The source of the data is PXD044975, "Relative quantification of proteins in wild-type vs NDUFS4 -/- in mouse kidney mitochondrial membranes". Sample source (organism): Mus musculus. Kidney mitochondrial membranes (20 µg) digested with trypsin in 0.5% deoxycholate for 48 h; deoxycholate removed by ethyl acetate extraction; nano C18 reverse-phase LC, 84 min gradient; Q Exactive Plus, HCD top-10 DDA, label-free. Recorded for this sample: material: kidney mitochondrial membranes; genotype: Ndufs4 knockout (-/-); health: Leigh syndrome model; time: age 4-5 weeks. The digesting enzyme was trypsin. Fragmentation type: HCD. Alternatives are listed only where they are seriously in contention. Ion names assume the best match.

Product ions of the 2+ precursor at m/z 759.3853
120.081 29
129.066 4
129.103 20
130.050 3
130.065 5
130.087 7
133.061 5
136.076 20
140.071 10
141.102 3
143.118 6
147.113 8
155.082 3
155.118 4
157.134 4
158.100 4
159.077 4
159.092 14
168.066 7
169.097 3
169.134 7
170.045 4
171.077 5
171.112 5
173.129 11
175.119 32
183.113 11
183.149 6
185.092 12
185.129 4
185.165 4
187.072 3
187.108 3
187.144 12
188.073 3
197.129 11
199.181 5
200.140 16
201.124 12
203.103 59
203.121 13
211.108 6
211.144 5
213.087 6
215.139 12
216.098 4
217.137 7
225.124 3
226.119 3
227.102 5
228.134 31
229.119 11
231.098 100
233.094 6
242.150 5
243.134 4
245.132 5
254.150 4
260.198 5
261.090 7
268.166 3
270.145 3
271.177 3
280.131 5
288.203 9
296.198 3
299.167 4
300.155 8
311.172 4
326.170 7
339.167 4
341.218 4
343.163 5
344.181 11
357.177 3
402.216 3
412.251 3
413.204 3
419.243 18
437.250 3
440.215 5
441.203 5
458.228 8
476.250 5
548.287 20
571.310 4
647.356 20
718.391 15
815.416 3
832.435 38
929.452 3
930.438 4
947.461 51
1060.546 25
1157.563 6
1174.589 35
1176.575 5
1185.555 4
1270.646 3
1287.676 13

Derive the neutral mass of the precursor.
The neutral mass is 1516.756 Da, from (m/z − 1.00728) × 2.

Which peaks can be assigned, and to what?
143.118 = int AV-CO; 171.112 = int AV; 175.119 = y1; 200.140 = int IN-CO; 201.124 = int LD-CO; 203.103 = a2; 213.087 = b2-H2O; 215.139 = int EI-CO; 217.137 = int MI-CO; 225.124 = int EI-H2O; 228.134 = int IN; 229.119 = int LD; 231.098 = b2; 233.094 = int EM-CO; 243.134 = int EI; 245.132 = int MI; 261.090 = int EM; 271.177 = y2-NH3; 288.203 = y2; 300.155 = int AVE; 326.170 = b3-H2O; 339.167 = int EIN-H2O; 341.218 = int INL; 343.163 = int NLD; 344.181 = b3; 357.177 = int EIN; 402.216 = y3-NH3; 419.243 = y3; 440.215 = b4-H2O; 441.203 = b4-NH3; 458.228 = b4; 548.287 = y4; 571.310 = b5; 647.356 = y5; 718.391 = y6; 815.416 = y7-NH3; 832.435 = y7; 929.452 = y8-H2O; 930.438 = y8-NH3; 947.461 = y8; 1060.546 = y9; 1157.563 = y10-NH3; 1174.589 = y10; 1270.646 = y11-NH3; 1287.676 = y11

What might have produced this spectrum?
TEINLDNAVEMIR [very high, 99%]

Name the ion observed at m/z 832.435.
Peak m/z 832.435 -> y7: the last 7 residues (NAVEMIR), charge 1+.

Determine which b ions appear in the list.
b2, b3, b4 and b5.

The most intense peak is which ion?
What appears at m/z 231.098 is b2, namely the first 2 residues (TE), charge 1+.

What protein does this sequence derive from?
NAD(P) transhydrogenase, mitochondrial (Nnt, Q61941), residues 910 to 922.